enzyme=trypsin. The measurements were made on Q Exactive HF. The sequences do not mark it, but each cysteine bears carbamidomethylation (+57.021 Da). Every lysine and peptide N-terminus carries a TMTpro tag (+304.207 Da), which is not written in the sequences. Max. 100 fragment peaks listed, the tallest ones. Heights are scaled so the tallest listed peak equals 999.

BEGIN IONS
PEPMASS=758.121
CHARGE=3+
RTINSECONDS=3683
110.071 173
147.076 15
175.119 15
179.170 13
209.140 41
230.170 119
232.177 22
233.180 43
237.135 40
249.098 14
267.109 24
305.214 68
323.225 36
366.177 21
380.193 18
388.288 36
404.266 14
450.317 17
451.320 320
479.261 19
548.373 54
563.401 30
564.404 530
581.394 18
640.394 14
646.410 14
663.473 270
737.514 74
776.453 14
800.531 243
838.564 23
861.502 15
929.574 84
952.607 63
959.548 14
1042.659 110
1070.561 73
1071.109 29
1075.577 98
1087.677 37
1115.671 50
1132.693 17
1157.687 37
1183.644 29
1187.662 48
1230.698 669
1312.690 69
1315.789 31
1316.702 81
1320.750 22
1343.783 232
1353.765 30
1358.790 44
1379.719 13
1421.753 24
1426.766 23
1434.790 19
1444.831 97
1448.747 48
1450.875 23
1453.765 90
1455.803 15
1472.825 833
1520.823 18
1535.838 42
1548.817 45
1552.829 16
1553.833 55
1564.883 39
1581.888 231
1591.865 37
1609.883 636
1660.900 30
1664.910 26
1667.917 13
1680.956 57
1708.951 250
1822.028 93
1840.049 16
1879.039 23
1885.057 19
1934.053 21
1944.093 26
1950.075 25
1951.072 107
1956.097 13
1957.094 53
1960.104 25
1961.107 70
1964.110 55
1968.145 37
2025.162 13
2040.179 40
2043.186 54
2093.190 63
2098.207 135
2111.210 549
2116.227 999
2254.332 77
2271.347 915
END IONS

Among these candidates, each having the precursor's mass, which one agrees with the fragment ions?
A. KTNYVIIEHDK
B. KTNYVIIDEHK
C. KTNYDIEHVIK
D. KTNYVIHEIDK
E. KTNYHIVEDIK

The answer is C.

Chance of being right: 0.99
Annotation: 451.320 -> y_1 +K; 564.404 -> y_2 +I; 663.473 -> y_3 +V; 800.531 -> y_4 +H; 929.574 -> y_5 +E; 1042.659 -> y_6 +I; 1157.687 -> y_7 +D; 1320.750 -> y_8 +Y; 1434.790 -> y_9 +N; 1535.838 -> y_10 +T; 737.514 -> b_1 +K; 838.564 -> b_2 +T; 952.607 -> b_3 +N; 1115.671 -> b_4 +Y; 1230.698 -> b_5 +D; 1343.783 -> b_6 +I; 1472.825 -> b_7 +E; 1609.883 -> b_8 +H; 1708.951 -> b_9 +V; 1822.028 -> b_10 +I; 1455.803 -> b_7-NH3; 1591.865 -> b_8-H2O; 1087.677 -> a_4; 1315.789 -> a_6; 1444.831 -> a_7; 1581.888 -> a_8; 1680.956 -> a_9; 209.140 -> int(HV-CO); 237.135 -> int(HV); 249.098 -> int(EH-H2O); 267.109 -> int(EH); 366.177 -> int(EHV); 380.193 -> int(IEH); 479.261 -> int(IEHV); 110.071 -> H immonium; 305.214 -> whole tag